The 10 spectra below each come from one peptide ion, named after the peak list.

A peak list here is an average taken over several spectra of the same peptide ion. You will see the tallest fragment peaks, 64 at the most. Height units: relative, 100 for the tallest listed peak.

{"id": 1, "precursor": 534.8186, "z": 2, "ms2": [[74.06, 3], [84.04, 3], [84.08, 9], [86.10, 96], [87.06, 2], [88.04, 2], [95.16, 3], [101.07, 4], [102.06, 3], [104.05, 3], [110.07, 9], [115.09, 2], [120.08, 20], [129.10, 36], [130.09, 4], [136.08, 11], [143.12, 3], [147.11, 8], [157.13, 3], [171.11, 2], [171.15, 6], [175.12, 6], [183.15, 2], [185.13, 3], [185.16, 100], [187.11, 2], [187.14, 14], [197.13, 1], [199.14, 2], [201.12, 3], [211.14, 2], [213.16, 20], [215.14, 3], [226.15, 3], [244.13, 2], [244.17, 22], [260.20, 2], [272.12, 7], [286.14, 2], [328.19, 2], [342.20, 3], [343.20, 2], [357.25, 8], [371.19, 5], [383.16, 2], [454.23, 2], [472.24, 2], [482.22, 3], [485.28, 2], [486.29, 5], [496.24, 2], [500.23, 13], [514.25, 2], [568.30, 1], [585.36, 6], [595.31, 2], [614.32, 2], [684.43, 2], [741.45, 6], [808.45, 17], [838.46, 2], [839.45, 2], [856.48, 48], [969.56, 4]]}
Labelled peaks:
| m/z | ion |
|---|---|
| 147.11 | y1 |
| 244.17 | y2 |
| 357.25 | y3 |
| 486.29 | y4 |
| 585.36 | y5 |
| 684.43 | y6 |
| 741.45 | y7 |
| 856.48 | y8 |
| 969.56 | y9 |
| 485.28 | y9 2+ |
| 213.16 | b2 |
| 328.19 | b3 |
| 129.10 | y1-H2O |
| 130.09 | y1-NH3 |
| 226.15 | y2-H2O |
| 838.46 | y8-H2O |
| 839.45 | y8-NH3 |
| 185.16 | a2 |
| 171.15 | int VV-CO |
| 183.15 | int LP-CO |
| 199.14 | int VV |
| 211.14 | int LP |
| 272.12 | int N(deam)GV |
| 286.14 | int IN(deam)G |
| 342.20 | int VEL |
| 371.19 | int N(deam)GVV |
| 84.04 | imm(E-H2O) |
| 84.08 | imm(K-NH3) |
| 86.10 | imm(L/I) |
| 102.06 | imm(E) |
Candidate: VIN(deam)GVVELPK
ID confidence: 99%
Theoretical neutral mass: 1067.6227 Da
Intensity explained: 73%
Stretches of unproven order: none

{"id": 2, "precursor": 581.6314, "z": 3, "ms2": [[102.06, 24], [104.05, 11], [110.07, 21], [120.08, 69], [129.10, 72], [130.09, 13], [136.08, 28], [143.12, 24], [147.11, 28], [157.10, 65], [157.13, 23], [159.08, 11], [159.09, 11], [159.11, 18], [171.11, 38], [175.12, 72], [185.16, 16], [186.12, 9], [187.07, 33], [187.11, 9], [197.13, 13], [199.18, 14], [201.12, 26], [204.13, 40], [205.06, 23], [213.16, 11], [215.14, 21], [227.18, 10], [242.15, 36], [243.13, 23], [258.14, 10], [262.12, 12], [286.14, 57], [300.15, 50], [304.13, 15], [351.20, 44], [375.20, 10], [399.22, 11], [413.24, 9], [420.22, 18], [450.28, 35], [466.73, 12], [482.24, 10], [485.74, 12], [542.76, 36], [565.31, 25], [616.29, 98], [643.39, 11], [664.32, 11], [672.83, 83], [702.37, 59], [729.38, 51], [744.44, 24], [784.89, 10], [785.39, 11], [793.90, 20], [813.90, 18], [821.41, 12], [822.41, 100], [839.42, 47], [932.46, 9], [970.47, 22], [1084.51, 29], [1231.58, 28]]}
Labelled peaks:
| m/z | ion |
|---|---|
| 175.12 | y1 |
| 450.28 | y3 |
| 565.31 | y4 |
| 702.37 | y5 |
| 839.42 | y6 |
| 420.22 | y6 2+ |
| 970.47 | y7 |
| 485.74 | y7 2+ |
| 1084.51 | y8 |
| 542.76 | y8 2+ |
| 1231.58 | y9 |
| 616.29 | y9 2+ |
| 672.83 | y10 2+ |
| 729.38 | y11 2+ |
| 793.90 | y12 2+ |
| 822.41 | y13 2+ |
| 157.10 | b2 |
| 286.14 | b3 |
| 399.22 | b4 |
| 784.89 | b13 2+ |
| 821.41 | y6-H2O |
| 664.32 | y10-NH3 2+ |
| 785.39 | y12-NH3 2+ |
| 813.90 | y13-NH3 2+ |
| 129.10 | a2 |
| 258.14 | a3 |
| 159.08 | int GE-CO |
| 187.07 | int GE |
| 199.18 | int LL-CO |
| 215.14 | int EL-CO |
| 227.18 | int LL |
| 243.13 | int EL |
| 262.12 | int FN |
| 300.15 | int GEL |
| 375.20 | int LFN |
| 413.24 | int GELL |
| 102.06 | imm(E) |
| 104.05 | imm(M) |
| 110.07 | imm(H) |
| 120.08 | imm(F) |
Candidate: VGELLFNMHHDFKR
ID confidence: 99%
Theoretical neutral mass: 1741.8722 Da
Intensity explained: 73%
Stretches of unproven order: F12-K13

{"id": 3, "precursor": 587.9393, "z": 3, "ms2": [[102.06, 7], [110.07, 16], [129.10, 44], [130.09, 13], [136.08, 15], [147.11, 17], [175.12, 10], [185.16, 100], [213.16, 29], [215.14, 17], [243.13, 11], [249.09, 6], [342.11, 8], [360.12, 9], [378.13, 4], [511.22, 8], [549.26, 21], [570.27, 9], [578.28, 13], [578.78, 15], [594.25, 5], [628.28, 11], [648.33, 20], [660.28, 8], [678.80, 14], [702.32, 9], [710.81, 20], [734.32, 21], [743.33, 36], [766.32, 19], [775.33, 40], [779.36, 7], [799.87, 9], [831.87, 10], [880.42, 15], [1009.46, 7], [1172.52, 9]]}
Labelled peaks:
| m/z | ion |
|---|---|
| 147.11 | y1 |
| 594.25 | y5 |
| 779.36 | y7 |
| 880.42 | y8 |
| 1009.46 | y9 |
| 1172.52 | y10 |
| 660.28 | y11 2+ |
| 710.81 | y12 2+ |
| 775.33 | y13 2+ |
| 831.87 | y14 2+ |
| 213.16 | b2 |
| 129.10 | y1-H2O |
| 130.09 | y1-NH3 |
| 628.28 | y11-CH4SO 2+ |
| 678.80 | y12-CH4SO 2+ |
| 743.33 | y13-CH4SO 2+ |
| 766.32 | y13-H2O 2+ |
| 799.87 | y14-CH4SO 2+ |
| 185.16 | a2 |
| 215.14 | int IE-CO |
| 243.13 | int IE |
| 249.09 | int TM(ox) |
| 360.12 | int ETM(ox)-H2O |
| 378.13 | int ETM(ox) |
| 102.06 | imm(E) |
| 136.08 | imm(Y) |
Candidate: VIETM(ox)YETGKDM(ox)NAK
ID confidence: 99%
Theoretical neutral mass: 1760.7961 Da
Intensity explained: 77%
Stretches of unproven order: G9-K10, D11-A14

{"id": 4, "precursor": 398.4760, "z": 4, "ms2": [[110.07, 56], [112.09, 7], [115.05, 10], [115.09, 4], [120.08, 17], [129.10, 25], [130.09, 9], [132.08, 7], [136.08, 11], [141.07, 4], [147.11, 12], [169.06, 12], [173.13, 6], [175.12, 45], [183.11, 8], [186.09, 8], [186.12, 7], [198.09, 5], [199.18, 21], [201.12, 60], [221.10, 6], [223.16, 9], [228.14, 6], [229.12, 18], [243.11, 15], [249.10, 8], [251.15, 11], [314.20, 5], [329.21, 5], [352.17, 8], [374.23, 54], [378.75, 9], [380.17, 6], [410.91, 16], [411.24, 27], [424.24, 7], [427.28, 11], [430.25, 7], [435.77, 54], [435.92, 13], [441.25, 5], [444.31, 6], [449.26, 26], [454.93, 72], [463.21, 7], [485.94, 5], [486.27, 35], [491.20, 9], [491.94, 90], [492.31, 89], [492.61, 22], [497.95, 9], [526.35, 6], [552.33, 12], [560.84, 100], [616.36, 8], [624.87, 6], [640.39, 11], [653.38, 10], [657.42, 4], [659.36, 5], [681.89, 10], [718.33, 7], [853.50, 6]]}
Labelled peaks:
| m/z | ion |
|---|---|
| 175.12 | y1 |
| 444.31 | y3 |
| 657.42 | y5 |
| 329.21 | y5 2+ |
| 378.75 | y6 2+ |
| 435.77 | y7 2+ |
| 492.31 | y8 2+ |
| 560.84 | y9 2+ |
| 374.23 | y9 3+ |
| 624.87 | y10 2+ |
| 653.38 | y11 2+ |
| 435.92 | y11 3+ |
| 681.89 | y12 2+ |
| 454.93 | y12 3+ |
| 497.95 | y13 3+ |
| 229.12 | b2 |
| 314.20 | y2-NH3 |
| 427.28 | y3-NH3 |
| 526.35 | y4-NH3 |
| 640.39 | y5-NH3 |
| 853.50 | y7-NH3 |
| 552.33 | y9-NH3 2+ |
| 616.36 | y10-NH3 2+ |
| 201.12 | a2 |
| 115.05 | int GG |
| 186.09 | int GQ |
| 223.16 | int HL-CO |
| 228.14 | int LN |
| 243.11 | int GGQ |
| 251.15 | int HL |
| 380.17 | int GGQH |
| 441.25 | int LNVN |
| 110.07 | imm(H) |
| 112.09 | imm(R-NH3) |
Candidate: VEGGQHLNVNVLRR
ID confidence: 99%
Theoretical neutral mass: 1589.8750 Da
Intensity explained: 64%
Stretches of unproven order: N10-V11, L12-R13

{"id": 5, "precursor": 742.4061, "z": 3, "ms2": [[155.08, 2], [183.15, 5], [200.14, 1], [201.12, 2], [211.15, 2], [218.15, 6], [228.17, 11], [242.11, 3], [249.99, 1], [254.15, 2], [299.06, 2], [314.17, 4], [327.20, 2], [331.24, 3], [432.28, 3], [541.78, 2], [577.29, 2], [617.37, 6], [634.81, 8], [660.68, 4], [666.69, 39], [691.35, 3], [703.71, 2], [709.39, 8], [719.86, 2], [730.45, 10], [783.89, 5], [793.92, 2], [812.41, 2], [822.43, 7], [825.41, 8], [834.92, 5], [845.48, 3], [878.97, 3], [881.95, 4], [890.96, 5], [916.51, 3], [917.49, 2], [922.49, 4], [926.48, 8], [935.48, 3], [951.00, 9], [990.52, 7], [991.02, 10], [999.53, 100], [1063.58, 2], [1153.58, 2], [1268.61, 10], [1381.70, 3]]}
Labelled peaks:
| m/z | ion |
|---|---|
| 218.15 | y2 |
| 331.24 | y3 |
| 432.28 | y4 |
| 617.37 | y6 |
| 730.45 | y7 |
| 845.48 | y8 |
| 916.51 | y9 |
| 1063.58 | y10 |
| 793.92 | y14 2+ |
| 822.43 | y15 2+ |
| 878.97 | y16 2+ |
| 922.49 | y17 2+ |
| 951.00 | y18 2+ |
| 999.53 | y19 2+ |
| 666.69 | y19 3+ |
| 709.39 | y20 3+ |
| 228.17 | b2 |
| 200.14 | y2-H2O |
| 201.12 | y2-NH3 |
| 990.52 | y19-H2O 2+ |
| 991.02 | y19-NH3 2+ |
| 211.15 | b2-NH3 |
| 155.08 | int PG |
| 242.11 | int PGS |
Candidate: VKPGSLGHRETFADIGQTLAK
ID confidence: 99%
Theoretical neutral mass: 2224.1964 Da
Intensity explained: 72%
Stretches of unproven order: H8-T11, G16-Q17, A20-K21

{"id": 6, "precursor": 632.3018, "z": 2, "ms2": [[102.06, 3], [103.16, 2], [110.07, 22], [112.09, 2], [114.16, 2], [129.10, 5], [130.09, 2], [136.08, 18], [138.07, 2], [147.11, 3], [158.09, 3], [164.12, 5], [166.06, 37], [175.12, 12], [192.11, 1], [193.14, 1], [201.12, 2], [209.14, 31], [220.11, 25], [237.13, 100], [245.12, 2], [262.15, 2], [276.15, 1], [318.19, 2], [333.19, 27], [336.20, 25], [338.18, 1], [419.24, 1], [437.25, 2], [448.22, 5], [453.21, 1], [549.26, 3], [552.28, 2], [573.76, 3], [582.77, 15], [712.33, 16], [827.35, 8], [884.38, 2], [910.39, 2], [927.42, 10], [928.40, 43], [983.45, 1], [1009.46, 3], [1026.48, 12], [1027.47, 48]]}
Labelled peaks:
| m/z | ion |
|---|---|
| 175.12 | y1 |
| 262.15 | y2 |
| 333.19 | y3 |
| 448.22 | y4 |
| 549.26 | y5 |
| 712.33 | y6 |
| 827.35 | y7 |
| 928.40 | y8 |
| 1027.47 | y9 |
| 582.77 | y10 2+ |
| 237.13 | b2 |
| 336.20 | b3 |
| 437.25 | b4 |
| 552.28 | b5 |
| 158.09 | y1-NH3 |
| 245.12 | y2-NH3 |
| 910.39 | y8-H2O |
| 1009.46 | y9-H2O |
| 573.76 | y10-H2O 2+ |
| 318.19 | b3-H2O |
| 419.24 | b4-H2O |
| 209.14 | a2 |
| 201.12 | int VT |
| 338.18 | int HVT |
| 453.21 | int HVTD |
| 110.07 | imm(H) |
| 112.09 | imm(R-NH3) |
| 136.08 | imm(Y) |
Candidate: VHVTDYTN(deam)ASR
ID confidence: 99%
Theoretical neutral mass: 1262.5891 Da
Intensity explained: 78%
Stretches of unproven order: none

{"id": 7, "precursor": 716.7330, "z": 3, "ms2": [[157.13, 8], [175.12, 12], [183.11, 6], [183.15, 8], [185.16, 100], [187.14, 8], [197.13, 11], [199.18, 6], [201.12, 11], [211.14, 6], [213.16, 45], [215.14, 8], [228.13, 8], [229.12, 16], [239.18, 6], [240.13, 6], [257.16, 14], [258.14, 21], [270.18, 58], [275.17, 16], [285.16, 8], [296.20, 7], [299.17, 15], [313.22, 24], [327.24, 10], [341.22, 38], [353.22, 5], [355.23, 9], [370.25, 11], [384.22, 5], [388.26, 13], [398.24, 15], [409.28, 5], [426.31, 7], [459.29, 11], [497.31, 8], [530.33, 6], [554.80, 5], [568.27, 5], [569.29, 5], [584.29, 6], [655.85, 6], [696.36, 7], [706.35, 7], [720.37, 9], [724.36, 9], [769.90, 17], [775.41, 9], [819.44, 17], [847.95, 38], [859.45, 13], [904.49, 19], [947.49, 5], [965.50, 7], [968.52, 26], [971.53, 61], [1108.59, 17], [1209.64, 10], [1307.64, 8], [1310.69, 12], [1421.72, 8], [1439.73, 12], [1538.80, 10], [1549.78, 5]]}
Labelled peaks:
| m/z | ion |
|---|---|
| 275.17 | y2 |
| 388.26 | y3 |
| 459.29 | y4 |
| 530.33 | y5 |
| 775.41 | y7 |
| 971.53 | y9 |
| 1108.59 | y10 |
| 554.80 | y10 2+ |
| 1209.64 | y11 |
| 1310.69 | y12 |
| 655.85 | y12 2+ |
| 1439.73 | y13 |
| 720.37 | y13 2+ |
| 1538.80 | y14 |
| 769.90 | y14 2+ |
| 819.44 | y15 2+ |
| 847.95 | y16 2+ |
| 904.49 | y17 2+ |
| 968.52 | y19 2+ |
| 213.16 | b2 |
| 270.18 | b3 |
| 341.22 | b4 |
| 257.16 | y2-H2O |
| 258.14 | y2-NH3 |
| 370.25 | y3-H2O |
| 1421.72 | y13-H2O |
| 185.16 | a2 |
| 313.22 | a4 |
| 197.13 | int PV |
| 201.12 | int VE-CO |
| 229.12 | int VE |
| 299.17 | int GAIG |
| 355.23 | int LGAI |
| 384.22 | int AALQ |
| 584.29 | int PVNMAA |
Candidate: VLGAIGVVETTHPVNMAALQK
ID confidence: 99%
Theoretical neutral mass: 2147.1773 Da
Intensity explained: 76%
Stretches of unproven order: V1-L2, P13-V14, N15-M16, Q20-K21

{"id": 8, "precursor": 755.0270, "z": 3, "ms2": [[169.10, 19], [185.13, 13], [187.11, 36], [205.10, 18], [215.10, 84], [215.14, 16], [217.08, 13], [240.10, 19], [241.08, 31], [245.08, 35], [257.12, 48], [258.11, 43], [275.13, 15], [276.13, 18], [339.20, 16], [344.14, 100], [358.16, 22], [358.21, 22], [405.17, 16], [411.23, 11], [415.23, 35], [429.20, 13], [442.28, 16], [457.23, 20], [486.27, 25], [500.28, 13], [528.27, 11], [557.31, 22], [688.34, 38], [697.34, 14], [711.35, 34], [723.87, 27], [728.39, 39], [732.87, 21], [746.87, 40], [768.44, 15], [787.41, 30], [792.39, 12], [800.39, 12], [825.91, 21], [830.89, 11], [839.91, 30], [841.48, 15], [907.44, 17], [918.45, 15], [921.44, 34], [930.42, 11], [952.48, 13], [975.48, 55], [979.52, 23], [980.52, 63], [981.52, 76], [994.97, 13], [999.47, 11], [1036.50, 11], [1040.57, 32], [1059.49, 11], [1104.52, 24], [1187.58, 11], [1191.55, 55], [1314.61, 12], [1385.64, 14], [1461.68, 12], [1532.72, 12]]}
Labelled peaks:
| m/z | ion |
|---|---|
| 275.13 | y2 |
| 215.10 | b2 |
| 344.14 | b3 |
| 457.23 | b4 |
| 528.27 | b5 |
| 1187.58 | b11 |
| 711.35 | b13 2+ |
| 746.87 | b14 2+ |
| 839.91 | b15 2+ |
| 921.44 | b16 2+ |
| 994.97 | b17 2+ |
| 257.12 | y2-H2O |
| 258.11 | y2-NH3 |
| 405.17 | y3-NH3 |
| 830.89 | b15-H2O 2+ |
| 187.11 | a2 |
| 358.16 | int DEI |
| 429.20 | int DEIA |
Candidate: VDEIATDVDKTPHAWYFQQ
ID confidence: 99%
Theoretical neutral mass: 2262.0593 Da
Intensity explained: 36%
Stretches of unproven order: V1-D2, T6-T11, P12-H13

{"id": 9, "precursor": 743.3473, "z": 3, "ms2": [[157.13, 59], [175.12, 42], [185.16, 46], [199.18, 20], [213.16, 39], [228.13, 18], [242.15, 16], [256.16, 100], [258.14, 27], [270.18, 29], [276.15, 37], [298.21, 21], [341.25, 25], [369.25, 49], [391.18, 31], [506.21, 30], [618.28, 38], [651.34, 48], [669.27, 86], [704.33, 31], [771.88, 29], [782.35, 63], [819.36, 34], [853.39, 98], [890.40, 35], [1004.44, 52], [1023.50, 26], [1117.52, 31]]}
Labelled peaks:
| m/z | ion |
|---|---|
| 276.15 | y2 |
| 391.18 | y3 |
| 506.21 | y4 |
| 669.27 | y5 |
| 782.35 | y6 |
| 853.39 | y7 |
| 1023.50 | y9 |
| 213.16 | b2 |
| 270.18 | b3 |
| 258.14 | y2-H2O |
| 185.16 | a2 |
| 242.15 | int GIA |
| 298.21 | int IAI |
Candidate: VLGIETSC(cam)DETGIAIYDDEK
ID confidence: 90%
Theoretical neutral mass: 2227.0202 Da
Intensity explained: 47%
Stretches of unproven order: V1-L2, I4-T11, G12-I13, E19-K20

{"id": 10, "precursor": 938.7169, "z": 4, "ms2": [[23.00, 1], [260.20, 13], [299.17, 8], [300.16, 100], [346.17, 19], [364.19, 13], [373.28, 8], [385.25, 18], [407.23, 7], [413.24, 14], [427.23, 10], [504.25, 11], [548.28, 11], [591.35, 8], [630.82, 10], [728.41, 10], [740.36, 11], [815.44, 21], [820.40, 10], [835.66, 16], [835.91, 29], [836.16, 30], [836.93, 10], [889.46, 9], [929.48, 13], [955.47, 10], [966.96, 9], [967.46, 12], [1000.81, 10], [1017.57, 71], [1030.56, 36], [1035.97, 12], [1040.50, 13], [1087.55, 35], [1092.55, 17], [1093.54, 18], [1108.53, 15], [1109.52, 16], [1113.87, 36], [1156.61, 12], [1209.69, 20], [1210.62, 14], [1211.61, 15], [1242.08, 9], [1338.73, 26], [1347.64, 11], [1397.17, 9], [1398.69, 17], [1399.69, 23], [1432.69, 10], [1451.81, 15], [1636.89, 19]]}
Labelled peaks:
| m/z | ion |
|---|---|
| 260.20 | y2 |
| 407.23 | y3 |
| 591.35 | y5 |
| 728.41 | y6 |
| 815.44 | y7 |
| 1156.61 | y10 |
| 966.96 | y17 2+ |
| 1040.50 | y18 2+ |
| 1000.81 | y26 3+ |
| 1113.87 | y29 3+ |
| 300.16 | b3 |
| 413.24 | b4 |
| 1242.08 | b22 2+ |
| 385.25 | a4 |
| 548.28 | int PELHA |
| 967.46 | y17 2+ iso1 |
Candidate: VAEIPELHAVSEFIHFAC(cam)TSEDINNLSHALM(ox)LK
ID confidence: 90%
Theoretical neutral mass: 3750.8386 Da
Intensity explained: 33%
Stretches of unproven order: V1-E3, P5-L7, H8-H15, A17-D22, N24-L26, A29-L30, L32-K33

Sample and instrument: Organism: Escherichia coli. Fragmentation: HCD.